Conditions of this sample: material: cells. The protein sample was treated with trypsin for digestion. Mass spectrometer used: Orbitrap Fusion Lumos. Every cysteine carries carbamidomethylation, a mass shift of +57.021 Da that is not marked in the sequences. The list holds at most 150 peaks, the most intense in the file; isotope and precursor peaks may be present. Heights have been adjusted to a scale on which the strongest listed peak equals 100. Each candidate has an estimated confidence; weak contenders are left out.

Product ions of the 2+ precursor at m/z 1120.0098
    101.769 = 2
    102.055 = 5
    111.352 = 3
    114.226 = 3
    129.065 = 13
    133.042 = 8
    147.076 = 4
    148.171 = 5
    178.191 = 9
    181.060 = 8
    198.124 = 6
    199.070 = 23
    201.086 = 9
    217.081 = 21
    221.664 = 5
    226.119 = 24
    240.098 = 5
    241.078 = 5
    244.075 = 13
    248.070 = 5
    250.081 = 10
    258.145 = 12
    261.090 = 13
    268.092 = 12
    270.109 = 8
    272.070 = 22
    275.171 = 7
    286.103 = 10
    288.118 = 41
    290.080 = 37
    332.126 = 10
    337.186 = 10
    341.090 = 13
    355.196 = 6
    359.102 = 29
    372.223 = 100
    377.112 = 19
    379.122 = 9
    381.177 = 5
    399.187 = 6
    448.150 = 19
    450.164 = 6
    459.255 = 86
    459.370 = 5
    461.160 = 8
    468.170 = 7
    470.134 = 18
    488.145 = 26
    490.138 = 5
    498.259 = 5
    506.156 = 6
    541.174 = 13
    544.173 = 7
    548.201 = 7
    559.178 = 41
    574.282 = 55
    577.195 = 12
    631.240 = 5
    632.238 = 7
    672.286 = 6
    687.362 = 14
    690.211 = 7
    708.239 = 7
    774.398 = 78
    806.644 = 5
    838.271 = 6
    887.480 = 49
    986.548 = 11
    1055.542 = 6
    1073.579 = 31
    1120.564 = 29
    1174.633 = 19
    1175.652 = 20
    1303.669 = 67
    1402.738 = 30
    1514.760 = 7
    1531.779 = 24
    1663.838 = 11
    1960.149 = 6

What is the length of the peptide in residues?
Its length is 20 residues.

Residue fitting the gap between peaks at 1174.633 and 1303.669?
gap=129.036; residue=glutamate (E); residue mass=129.043

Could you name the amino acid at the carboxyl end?
Lysine [K].

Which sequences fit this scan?
ECSEAMEVETSVISIDSPQK (prob. 99%)

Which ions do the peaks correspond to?
ion	m/z
a1+	102.06
Imm-C(cam)	133.04
int(PQ-CO)	198.12
int(SE-H2O)	199.07
int(EA)	201.09
int(SE)	217.08
int(PQ)	226.12
int(CS)	248.07
y2-NH3+	258.15
int(ME)	261.09
int(SEA-H2O)	270.11
b2-H2O+	272.07
y2+	275.17
int(SEA)	288.12
b2+	290.08
int(EAM)	332.13
y3-NH3+	355.20
b3-H2O+	359.10
y3+	372.22
b3+	377.11
int(CSEA)	448.15
y4+	459.26
b4-H2O+	488.15
b4+	506.16
b5-H2O+	559.18
y5+	574.28
b5+	577.20
y6+	687.36
b6+	708.24
y7+	774.40
y8+	887.48
y9+	986.55
y10+	1073.58
y11+	1174.63
y12+	1303.67
y13+	1402.74
y14-NH3+	1514.76
y14+	1531.78

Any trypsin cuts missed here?
None present.

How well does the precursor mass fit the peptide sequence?
Calculated m/z: 1120.0089; error: +0.8 ppm.

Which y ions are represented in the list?
y2, y3, y4, y5, y6, y7, y8, y9, y10, y11, y12, y13 and y14.